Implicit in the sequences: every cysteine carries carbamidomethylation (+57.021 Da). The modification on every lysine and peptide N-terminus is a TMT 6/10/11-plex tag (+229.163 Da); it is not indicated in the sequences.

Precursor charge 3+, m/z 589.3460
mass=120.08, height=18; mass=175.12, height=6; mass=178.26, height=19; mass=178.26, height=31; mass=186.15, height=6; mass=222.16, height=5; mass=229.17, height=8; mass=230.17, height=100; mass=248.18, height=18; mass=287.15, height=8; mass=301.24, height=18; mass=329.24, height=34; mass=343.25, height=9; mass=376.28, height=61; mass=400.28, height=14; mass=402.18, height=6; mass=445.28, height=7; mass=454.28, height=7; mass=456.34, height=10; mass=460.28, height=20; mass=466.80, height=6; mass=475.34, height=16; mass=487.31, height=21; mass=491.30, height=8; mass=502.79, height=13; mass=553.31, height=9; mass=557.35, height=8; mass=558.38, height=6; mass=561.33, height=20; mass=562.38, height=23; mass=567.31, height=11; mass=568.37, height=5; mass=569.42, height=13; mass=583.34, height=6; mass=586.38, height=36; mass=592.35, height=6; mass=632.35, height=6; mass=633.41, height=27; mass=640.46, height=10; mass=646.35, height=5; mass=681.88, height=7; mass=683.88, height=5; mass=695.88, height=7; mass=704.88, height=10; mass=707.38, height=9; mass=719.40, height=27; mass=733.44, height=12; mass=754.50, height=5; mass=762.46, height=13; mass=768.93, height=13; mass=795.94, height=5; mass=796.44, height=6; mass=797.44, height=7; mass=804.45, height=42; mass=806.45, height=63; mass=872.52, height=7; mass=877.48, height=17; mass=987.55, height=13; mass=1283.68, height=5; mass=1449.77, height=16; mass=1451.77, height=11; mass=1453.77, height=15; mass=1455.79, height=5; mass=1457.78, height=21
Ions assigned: 120.08 imm. F; 230.17 whole tag; 301.24 a1; 329.24 b1; 376.28 y1; 400.28 b2; 445.28 b6^2; 475.34 y2; 487.31 b3; 502.79 b7^2; 558.38 a4; 562.38 y3; 567.31 b8^2; 568.37 b4-H2O; 583.34 precursor-H2O^3; 586.38 b4; 633.41 y4; 646.35 b10^2; 683.88 y10^2; 695.88 b11^2; 719.40 y11^2; 733.44 b5; 762.46 y5; 872.52 b6-NH3; 877.48 y6; 987.55 b7-NH3
Shortlist: {"VASVFRDEASVK": "99%"}
Precursor error: +1.2 ppm | Intensity explained: 52% | Cleavages seen: 11 of 11 | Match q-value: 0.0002 | Order taken from the database: none

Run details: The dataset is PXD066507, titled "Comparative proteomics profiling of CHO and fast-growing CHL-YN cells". Organism of origin: Cricetulus griseus. The sample: tmt channels: CHO-K1-IgG cells, CHL-YN-IgG cells, lung tissue (triplicates); fraction: 12. The proteins had been digested by trypsin. Instrument and fragmentation method: Orbitrap Fusion Lumos, HCD.